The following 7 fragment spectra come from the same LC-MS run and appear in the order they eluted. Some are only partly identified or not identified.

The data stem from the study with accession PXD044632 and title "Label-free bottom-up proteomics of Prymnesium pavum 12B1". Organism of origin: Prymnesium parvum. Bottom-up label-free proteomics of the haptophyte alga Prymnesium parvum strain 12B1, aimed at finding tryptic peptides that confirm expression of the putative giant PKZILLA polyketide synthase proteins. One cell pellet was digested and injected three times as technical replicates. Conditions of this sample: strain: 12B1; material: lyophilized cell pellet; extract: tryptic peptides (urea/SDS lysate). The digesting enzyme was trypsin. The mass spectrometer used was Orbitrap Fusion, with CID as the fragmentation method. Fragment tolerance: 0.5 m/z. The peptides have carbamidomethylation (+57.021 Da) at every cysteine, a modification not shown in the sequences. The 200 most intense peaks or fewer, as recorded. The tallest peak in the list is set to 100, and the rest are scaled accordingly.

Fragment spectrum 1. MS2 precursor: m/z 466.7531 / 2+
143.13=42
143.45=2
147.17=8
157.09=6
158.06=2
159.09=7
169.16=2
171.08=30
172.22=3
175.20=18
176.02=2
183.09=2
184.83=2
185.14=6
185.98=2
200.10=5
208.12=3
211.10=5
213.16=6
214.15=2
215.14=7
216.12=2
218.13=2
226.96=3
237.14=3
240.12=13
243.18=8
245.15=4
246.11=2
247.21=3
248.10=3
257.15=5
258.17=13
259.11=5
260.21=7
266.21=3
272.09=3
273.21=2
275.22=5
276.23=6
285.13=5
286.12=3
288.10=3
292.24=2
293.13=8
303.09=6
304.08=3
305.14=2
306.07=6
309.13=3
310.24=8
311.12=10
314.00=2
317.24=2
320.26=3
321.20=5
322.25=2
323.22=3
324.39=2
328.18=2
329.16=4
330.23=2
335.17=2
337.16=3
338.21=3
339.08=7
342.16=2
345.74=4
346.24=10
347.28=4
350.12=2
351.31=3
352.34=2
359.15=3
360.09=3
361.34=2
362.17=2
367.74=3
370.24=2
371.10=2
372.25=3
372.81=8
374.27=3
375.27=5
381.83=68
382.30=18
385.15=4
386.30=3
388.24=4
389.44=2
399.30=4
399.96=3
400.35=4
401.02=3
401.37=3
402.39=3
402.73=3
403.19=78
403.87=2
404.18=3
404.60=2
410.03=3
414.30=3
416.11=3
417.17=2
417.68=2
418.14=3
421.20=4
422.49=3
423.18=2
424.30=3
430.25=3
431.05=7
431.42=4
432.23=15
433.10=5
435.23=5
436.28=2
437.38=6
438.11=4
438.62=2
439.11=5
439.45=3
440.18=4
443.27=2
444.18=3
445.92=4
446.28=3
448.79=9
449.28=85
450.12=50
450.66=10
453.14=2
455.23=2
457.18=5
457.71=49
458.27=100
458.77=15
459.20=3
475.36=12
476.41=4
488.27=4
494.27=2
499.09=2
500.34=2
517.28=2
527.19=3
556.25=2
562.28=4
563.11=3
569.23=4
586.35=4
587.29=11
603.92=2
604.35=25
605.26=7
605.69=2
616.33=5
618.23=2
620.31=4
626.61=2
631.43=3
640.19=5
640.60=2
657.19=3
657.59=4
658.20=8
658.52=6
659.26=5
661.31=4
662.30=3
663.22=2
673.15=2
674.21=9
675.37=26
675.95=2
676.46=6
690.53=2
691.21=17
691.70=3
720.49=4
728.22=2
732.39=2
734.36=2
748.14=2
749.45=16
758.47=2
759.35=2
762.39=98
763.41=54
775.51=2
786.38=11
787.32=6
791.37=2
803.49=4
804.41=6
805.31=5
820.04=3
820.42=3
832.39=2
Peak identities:
| m/z | ion |
|---|---|
| 762.39 | y7 |
| 381.83 | y7 2+ |
| 763.41 | y7 M+1 |
| 457.71 | parent-H2O 2+ |
| 143.13 | a2 |
| 171.08 | b2 |
| 675.37 | y6 |
| 604.35 | y5 |
| 258.17 | b3 |
| 240.12 | b3-H2O |
| 475.36 | y4 |
| 587.29 | b6 |
| 786.38 | b8 |
| 311.12 | b4-H2O |
| 346.24 | y3 |
| 658.20 | b7 |
| 147.17 | y1 |
| 605.26 | y5 M+1 |
| 787.32 | b8 M+1 |
| 275.22 | y2 |
| 476.41 | y4 M+1 |
Proposed sequence: GLSAEEAKK
How sure: 98%
Protein: PSI-F (AB1Y20_010260, A0AB34K6P2)

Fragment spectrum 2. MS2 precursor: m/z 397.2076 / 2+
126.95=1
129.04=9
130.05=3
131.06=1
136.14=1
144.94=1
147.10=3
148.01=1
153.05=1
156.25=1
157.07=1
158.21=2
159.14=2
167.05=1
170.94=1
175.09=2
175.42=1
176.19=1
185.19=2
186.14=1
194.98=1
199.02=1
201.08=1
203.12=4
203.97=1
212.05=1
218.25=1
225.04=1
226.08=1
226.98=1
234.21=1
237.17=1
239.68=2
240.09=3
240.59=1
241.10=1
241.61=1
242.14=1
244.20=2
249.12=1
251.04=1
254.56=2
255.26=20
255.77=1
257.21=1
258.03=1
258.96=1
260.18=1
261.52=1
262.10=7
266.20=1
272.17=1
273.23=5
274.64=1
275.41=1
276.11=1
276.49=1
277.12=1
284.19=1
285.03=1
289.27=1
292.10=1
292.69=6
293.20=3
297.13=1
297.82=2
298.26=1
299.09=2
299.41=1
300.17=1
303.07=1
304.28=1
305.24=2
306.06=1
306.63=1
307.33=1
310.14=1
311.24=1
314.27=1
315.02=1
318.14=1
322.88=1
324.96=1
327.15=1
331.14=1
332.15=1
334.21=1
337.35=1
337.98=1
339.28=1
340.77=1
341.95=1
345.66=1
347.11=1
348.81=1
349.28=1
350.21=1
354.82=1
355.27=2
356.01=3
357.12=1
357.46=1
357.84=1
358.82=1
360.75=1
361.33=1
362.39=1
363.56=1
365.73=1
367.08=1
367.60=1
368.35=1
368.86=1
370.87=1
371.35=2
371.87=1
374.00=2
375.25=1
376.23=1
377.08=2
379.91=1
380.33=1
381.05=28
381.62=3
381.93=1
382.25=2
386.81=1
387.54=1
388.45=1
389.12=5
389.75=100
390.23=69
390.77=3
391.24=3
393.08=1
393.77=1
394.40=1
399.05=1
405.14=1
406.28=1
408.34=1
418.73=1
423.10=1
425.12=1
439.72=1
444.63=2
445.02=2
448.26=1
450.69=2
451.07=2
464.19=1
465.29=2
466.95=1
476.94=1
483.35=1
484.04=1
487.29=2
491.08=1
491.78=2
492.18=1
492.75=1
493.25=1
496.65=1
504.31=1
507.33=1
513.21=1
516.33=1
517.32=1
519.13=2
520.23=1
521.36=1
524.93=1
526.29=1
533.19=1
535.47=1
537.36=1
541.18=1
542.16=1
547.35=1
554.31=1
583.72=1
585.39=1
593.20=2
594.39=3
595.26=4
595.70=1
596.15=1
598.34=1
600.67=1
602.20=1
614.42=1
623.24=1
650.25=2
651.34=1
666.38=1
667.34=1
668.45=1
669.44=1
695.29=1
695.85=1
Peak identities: no assignments
Proposed sequence: none found

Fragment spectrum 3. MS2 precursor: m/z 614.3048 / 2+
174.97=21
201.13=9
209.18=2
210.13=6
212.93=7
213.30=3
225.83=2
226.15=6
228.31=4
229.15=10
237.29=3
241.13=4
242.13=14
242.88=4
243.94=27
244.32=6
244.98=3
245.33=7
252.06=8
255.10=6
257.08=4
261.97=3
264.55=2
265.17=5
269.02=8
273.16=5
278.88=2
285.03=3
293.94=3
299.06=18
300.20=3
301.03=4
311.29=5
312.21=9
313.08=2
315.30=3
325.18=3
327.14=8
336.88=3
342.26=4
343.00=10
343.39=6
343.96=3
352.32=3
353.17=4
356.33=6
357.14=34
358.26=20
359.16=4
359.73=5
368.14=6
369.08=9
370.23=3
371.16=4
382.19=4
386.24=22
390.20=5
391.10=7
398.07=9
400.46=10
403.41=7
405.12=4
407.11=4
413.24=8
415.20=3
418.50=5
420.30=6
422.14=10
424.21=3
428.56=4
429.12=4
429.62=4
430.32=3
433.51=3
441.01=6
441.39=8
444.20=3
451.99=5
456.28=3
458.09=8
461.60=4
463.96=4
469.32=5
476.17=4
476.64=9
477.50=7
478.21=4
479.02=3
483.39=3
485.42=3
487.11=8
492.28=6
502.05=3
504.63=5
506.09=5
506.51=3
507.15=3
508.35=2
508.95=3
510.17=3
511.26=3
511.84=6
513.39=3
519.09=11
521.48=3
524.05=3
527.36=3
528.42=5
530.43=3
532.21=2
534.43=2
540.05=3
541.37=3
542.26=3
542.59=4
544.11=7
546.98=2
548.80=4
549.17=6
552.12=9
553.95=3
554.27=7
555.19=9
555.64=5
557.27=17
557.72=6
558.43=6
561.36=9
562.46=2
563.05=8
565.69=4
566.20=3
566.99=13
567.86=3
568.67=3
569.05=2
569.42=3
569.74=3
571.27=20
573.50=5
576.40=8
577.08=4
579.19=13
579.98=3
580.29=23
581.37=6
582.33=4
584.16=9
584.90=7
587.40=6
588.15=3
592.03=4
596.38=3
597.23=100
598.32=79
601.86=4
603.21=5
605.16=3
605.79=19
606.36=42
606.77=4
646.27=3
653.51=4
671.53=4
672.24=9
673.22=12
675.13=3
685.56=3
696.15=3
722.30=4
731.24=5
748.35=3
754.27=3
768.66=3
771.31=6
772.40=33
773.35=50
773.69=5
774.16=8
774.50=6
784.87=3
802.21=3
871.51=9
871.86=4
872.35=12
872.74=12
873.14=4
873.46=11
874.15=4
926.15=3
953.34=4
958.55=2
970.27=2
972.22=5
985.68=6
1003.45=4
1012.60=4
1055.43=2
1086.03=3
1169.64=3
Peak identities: no assignments
Proposed sequence: unidentified

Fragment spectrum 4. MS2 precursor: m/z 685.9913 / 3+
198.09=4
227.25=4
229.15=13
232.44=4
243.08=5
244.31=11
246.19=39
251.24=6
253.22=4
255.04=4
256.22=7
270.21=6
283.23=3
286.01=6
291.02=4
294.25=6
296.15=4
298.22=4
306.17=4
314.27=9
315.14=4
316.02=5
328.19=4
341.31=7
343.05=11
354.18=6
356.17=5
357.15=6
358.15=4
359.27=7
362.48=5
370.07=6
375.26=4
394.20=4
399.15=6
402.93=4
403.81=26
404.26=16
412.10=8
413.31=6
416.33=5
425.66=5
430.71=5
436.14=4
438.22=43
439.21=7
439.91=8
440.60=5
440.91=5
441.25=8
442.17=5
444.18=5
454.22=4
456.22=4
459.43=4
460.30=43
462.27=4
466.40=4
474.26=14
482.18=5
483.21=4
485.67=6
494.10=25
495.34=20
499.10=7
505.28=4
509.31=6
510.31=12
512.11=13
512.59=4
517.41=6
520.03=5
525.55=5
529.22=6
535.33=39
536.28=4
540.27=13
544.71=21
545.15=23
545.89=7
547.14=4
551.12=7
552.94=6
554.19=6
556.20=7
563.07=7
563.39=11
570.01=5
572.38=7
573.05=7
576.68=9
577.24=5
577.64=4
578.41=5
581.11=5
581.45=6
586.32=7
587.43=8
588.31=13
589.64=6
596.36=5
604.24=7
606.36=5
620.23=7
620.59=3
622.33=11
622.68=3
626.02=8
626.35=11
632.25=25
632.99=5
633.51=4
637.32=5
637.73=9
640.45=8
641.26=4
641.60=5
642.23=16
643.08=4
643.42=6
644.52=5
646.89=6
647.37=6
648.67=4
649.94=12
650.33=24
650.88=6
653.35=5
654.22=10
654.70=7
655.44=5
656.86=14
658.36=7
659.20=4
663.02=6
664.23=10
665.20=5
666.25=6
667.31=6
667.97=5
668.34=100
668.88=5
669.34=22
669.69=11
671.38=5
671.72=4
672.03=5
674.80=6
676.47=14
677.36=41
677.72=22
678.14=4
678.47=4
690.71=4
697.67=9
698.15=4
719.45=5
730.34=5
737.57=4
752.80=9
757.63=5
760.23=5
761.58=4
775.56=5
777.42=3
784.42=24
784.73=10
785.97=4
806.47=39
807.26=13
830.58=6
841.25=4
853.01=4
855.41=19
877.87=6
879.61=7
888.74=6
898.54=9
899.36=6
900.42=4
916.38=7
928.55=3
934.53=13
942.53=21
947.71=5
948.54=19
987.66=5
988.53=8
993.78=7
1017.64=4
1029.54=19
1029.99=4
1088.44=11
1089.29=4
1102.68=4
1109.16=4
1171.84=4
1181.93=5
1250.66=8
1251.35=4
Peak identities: no assignments
Proposed sequence: unidentified

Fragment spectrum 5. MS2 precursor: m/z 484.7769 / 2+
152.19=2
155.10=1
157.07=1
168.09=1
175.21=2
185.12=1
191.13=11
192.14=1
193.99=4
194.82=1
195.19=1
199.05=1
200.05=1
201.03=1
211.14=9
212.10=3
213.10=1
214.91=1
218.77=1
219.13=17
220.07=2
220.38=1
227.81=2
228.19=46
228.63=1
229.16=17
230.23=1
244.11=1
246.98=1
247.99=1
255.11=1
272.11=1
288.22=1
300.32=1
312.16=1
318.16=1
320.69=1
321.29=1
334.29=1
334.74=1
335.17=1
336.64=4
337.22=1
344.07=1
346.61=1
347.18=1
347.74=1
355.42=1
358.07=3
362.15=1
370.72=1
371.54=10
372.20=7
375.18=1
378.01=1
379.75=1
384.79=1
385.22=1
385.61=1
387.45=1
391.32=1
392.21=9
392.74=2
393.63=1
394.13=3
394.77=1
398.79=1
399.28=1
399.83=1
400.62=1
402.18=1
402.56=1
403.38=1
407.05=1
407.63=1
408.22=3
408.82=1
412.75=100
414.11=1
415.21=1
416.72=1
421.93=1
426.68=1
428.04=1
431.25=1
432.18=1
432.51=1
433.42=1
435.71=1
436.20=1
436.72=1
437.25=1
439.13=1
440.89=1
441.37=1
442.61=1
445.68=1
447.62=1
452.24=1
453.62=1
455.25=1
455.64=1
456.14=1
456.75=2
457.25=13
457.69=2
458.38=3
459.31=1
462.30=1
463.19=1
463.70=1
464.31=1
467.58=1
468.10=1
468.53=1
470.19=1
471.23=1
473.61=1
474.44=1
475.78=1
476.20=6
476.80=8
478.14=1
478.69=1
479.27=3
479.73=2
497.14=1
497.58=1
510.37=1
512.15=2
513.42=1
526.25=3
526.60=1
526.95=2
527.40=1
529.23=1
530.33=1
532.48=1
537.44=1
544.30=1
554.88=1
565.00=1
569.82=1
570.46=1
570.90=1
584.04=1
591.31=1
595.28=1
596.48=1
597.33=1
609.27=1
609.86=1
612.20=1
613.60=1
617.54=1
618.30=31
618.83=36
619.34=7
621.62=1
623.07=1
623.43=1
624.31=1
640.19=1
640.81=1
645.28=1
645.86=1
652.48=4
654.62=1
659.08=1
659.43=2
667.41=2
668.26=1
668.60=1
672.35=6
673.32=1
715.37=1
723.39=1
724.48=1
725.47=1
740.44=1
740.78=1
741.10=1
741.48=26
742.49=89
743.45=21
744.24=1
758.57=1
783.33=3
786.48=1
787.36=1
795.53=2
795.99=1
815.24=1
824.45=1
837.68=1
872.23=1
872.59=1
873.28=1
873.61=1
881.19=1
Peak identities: no assignments
Proposed sequence: no peptide assigned

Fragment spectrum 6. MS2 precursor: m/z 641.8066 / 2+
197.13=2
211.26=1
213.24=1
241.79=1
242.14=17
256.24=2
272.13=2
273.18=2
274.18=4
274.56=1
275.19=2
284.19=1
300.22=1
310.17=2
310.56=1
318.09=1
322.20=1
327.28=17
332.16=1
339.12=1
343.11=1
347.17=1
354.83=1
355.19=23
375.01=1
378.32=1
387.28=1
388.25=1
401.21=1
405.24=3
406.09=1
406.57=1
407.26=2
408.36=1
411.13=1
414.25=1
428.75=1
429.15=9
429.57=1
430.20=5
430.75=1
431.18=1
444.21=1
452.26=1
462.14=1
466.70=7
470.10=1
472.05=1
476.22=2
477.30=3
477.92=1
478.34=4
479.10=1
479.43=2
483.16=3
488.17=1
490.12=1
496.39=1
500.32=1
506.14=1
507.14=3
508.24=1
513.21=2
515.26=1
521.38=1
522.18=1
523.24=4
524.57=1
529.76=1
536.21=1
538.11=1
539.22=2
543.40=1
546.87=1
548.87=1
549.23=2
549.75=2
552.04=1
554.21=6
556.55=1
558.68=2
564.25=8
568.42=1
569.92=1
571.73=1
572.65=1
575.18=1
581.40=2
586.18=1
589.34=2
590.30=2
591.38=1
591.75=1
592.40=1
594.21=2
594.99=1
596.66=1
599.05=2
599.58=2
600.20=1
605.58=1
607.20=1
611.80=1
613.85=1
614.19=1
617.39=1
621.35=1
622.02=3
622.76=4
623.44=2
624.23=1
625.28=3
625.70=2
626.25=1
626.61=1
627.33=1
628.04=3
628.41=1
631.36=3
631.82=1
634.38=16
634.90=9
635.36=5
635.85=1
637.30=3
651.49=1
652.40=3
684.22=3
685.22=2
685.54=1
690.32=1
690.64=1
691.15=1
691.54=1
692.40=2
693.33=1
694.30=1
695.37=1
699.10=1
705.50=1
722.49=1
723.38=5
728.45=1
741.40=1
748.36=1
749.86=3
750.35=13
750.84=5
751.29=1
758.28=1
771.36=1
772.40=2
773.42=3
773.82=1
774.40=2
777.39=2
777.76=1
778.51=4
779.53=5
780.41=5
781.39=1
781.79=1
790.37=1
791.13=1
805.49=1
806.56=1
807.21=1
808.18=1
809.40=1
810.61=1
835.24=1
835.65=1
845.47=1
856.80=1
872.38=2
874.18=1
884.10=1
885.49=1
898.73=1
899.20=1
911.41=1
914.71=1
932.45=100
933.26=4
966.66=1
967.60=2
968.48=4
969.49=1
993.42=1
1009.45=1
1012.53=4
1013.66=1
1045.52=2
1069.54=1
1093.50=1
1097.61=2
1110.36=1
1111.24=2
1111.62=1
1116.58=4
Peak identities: no assignments
Proposed sequence: none found

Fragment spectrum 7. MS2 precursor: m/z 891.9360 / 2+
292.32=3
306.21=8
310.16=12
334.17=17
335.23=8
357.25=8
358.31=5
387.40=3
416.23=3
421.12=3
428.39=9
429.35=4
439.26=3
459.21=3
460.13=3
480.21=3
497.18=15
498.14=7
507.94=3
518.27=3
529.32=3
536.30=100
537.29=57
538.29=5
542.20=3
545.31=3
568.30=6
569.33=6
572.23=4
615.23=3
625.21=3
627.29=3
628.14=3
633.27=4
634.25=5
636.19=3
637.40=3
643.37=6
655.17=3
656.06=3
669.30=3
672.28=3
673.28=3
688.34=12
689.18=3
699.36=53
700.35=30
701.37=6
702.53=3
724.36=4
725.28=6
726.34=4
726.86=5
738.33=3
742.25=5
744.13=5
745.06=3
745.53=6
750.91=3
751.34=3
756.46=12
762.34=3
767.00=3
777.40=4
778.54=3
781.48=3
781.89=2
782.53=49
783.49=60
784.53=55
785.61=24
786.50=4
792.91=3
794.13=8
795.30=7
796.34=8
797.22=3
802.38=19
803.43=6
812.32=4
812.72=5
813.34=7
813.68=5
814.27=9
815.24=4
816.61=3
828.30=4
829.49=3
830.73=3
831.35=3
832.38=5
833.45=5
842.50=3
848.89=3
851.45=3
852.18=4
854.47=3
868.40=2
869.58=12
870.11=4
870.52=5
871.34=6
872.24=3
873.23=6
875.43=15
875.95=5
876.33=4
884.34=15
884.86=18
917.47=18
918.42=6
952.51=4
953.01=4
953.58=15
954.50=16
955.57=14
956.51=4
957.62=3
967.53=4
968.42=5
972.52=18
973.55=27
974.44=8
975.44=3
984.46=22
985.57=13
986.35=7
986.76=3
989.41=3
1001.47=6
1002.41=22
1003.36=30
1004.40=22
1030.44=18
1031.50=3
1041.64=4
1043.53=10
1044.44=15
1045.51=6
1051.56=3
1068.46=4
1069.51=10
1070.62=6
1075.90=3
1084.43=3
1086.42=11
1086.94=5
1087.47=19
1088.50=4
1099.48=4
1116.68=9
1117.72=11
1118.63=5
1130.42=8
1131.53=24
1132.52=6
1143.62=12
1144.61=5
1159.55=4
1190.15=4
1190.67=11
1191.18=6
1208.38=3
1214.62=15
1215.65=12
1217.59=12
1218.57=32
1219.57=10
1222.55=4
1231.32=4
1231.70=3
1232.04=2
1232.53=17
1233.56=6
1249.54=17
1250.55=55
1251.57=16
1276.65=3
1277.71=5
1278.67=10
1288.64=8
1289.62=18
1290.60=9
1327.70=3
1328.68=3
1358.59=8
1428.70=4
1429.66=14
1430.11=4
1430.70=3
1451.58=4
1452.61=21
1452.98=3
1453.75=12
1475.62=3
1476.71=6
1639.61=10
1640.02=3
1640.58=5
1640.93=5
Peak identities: no assignments
Proposed sequence: unknown